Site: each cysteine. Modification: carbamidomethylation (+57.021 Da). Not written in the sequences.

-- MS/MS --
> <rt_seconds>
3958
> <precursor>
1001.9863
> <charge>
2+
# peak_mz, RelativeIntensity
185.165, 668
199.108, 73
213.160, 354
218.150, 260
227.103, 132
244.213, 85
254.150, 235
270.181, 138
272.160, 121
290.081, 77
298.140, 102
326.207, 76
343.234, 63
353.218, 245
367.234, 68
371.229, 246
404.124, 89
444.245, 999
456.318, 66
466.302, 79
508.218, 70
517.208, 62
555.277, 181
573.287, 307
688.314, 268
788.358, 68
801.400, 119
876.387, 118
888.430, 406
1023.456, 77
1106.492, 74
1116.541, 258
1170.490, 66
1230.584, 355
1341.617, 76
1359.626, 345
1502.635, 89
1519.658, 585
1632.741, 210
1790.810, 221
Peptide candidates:
1) VIGTLCENLDSLDEPEAK (prob. 0.99)
PTMs: only the fixed ones | Calculated monoisotopic mass: 2001.9565 Da | Bond coverage: 13 of 17 | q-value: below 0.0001 | Protein: AP complex subunit beta (EHI_023600, A0A8U0WPZ3) | Protein positions: 428-445 | Taxon: Entamoeba histolytica | Residues whose order the peaks leave open: V1-I2, L9-D10, P15-E16, A17-K18
Annotated peaks: 444.25 (y4) | 185.17 (a2) | 1519.66 (y13) | 888.43 (y8) | 1230.58 (y11) | 213.16 (b2) | 1359.63 (y12) | 573.29 (y5) | 688.31 (y6) | 218.15 (y2) | 1116.54 (y10) | 371.23 (b4) | 353.22 (b4-H2O) | 254.15 (IGT-H2O internal) | 1790.81 (y16) | 1632.74 (y14) | 555.28 (y5-H2O) | 270.18 (b3) | 227.10 (EP internal) | 272.16 (IGT internal) | 801.40 (y7) | 298.14 (PEA internal) | 404.12 (CEN internal) | 1502.64 (y13-NH3) | 466.30 (b5-H2O) | 290.08 (CE internal) | 1341.62 (y12-H2O) | 199.11 (EP-CO internal) | 343.23 (a4) | 517.21 (LCEN internal)

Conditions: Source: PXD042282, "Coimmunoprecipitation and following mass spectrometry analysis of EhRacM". Source species: Entamoeba histolytica HM-1:IMSS. Conditions of this sample: strain: HM-1:IMSS; material: trophozoites; genotype: empty vector (pEhEx-HA mock); treatment: DSP crosslinking; medium: BIS medium; extract: anti-HA co-immunoprecipitation eluate. Peptides were generated by digestion with trypsin. The instrument used was Orbitrap Fusion Lumos.